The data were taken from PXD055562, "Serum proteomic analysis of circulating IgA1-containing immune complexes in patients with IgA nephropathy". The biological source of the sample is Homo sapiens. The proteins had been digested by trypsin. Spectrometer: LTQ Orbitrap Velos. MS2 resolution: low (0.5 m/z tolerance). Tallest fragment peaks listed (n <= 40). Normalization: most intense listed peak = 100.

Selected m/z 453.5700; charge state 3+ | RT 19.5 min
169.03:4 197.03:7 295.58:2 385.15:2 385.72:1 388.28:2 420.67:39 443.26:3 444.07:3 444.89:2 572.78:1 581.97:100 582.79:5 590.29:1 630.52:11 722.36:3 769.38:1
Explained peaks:
581.97  y10^2+
420.67  y11^3+
630.52  y11^2+
197.03  b2
169.03  a2
443.26  y4
590.29  y5
769.38  b7
Candidate peptides:
#1 VPPRDGFFGNPR (0.90)
Calculated monoisotopic mass: 1357.6891 Da
Precursor mass error: -0.7 ppm
Observed mass: 1357.688 Da
Termini: one end was not made by the enzyme